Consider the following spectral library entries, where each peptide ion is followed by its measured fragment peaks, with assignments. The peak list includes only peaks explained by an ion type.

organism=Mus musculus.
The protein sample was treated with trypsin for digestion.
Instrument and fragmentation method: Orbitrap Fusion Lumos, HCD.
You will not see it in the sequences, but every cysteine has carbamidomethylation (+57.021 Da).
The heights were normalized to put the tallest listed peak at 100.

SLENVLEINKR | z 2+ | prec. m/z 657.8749
173.128	79	a2
175.119	45	y1
201.123	54	b2
357.178	10	LEN internal
426.200	28	b4-H2O
444.209	14	b4
526.254	11	b5-NH3
530.343	20	y4
543.277	13	b5
557.815	15	y9²⁺
772.469	100	y6
871.538	32	y7
985.581	39	y8
1114.622	34	y9
Estimated confidence: 0.99

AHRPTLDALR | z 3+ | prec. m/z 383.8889
110.071	88	imm H
112.087	13	imm R-NH3
157.109	14	y1-H2O
158.093	22	y1-NH3
175.119	100	y1
181.108	19	a2
209.103	38	b2
288.203	17	y2
359.240	63	y3
360.210	58	y9³⁺
393.229	10	y7²⁺
457.241	15	y4-NH3
471.279	42	y8²⁺
474.268	78	y4
539.814	32	y9²⁺
587.350	25	y5
785.451	33	y7
Estimated confidence: 0.99